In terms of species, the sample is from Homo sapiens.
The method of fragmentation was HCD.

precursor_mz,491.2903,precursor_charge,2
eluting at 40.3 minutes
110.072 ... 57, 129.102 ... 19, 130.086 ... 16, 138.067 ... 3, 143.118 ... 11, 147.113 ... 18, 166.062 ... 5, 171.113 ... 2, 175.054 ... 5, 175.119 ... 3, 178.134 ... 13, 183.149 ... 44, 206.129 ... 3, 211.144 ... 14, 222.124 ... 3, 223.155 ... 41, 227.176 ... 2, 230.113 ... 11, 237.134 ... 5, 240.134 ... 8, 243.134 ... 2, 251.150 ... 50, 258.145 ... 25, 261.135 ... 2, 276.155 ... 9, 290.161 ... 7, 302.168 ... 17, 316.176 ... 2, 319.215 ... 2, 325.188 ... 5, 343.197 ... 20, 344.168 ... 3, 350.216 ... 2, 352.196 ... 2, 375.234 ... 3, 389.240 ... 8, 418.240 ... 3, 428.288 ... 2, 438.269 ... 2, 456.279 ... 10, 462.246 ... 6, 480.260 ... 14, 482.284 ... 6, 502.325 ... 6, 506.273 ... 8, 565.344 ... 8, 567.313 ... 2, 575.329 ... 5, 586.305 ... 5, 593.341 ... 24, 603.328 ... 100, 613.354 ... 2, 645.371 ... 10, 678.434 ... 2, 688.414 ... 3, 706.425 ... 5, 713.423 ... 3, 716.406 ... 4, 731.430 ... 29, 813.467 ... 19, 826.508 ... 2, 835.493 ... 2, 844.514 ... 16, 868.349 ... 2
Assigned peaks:
* 147.113 = y1 +K
* 276.155 = y2 +E
* 389.240 = y3 +L
* 502.325 = y4 +L
* 731.430 = y6 +TQ
* 844.514 = y7 +L
* 251.150 = b2 +HL
* 352.196 = b3 +T
* 480.260 = b4 +Q
* 593.341 = b5 +L
* 706.425 = b6 +L
* 418.240 = b7(2+) +E
* 129.102 = y1-18
* 130.086 = y1-17
* 258.145 = y2-18
* 613.354 = y5-17
* 713.423 = y6-18
* 826.508 = y7-18
* 462.246 = b4-18
* 575.329 = b5-18
* 688.414 = b6-18
* 223.155 = a2
* 565.344 = a5
* 678.434 = a6
* 482.284 = precursor-18(2+)
* 227.176 = internal-LL
* 230.113 = internal-TQ
* 243.134 = internal-LE
* 325.188 = internal-LTQ-18
* 343.197 = internal-LTQ
* 456.279 = internal-LTQL
* 110.072 = H immonium
Hits:
* HLTQLLEK [99%]
Modified residues: none | Formula: C44H76N12O13 | Theoretical neutral mass: 980.5655 Da | Error: +0.6 ppm | Protein's organism: Homo sapiens | Precursor neutral mass: 980.566 Da | Order not shown by the fragments: none